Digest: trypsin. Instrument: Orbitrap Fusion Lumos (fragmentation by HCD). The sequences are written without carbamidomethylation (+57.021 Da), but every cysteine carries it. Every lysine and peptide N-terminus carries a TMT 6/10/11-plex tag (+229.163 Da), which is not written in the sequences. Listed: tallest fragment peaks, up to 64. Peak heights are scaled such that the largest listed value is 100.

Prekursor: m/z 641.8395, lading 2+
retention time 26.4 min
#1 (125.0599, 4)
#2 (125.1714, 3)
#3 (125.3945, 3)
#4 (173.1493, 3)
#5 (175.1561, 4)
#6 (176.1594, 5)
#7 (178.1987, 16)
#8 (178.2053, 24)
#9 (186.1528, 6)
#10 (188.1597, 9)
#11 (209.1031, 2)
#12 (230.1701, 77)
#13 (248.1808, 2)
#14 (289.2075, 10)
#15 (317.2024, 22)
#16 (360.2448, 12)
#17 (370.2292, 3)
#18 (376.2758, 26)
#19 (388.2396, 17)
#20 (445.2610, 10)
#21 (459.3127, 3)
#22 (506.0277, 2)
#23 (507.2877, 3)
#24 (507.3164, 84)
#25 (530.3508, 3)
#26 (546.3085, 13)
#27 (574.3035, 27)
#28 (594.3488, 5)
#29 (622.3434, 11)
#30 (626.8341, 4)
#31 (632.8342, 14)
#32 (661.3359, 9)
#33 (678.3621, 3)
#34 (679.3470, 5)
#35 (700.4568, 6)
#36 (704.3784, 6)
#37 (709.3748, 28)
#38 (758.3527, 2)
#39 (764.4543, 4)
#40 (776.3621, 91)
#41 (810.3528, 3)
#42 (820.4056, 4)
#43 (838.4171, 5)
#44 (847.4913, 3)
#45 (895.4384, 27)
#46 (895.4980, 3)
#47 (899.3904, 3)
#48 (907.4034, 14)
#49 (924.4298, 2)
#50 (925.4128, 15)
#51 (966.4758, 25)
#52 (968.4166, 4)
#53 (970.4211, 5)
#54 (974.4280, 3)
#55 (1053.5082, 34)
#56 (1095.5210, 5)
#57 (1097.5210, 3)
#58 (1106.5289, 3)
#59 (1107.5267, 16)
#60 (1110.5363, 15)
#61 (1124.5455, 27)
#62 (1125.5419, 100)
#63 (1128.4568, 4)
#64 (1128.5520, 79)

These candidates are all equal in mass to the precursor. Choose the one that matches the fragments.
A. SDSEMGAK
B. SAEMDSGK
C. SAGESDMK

C, SAGESDMK.

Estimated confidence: confident
Annotation:
mz,ion
376.2758,y1
507.3164,y2
622.3434,y3
709.3748,y4
838.4171,y5
895.4384,y6
966.4758,y7
317.2024,b1
388.2396,b2
445.2610,b3
574.3035,b4
661.3359,b5
776.3621,b6
907.4034,b7
820.4056,y5-H2O
370.2292,b2-H2O
758.3527,b6-H2O
289.2075,a1
360.2448,a2
546.3085,a4
632.8342,precursor-H2O++
230.1701,whole tag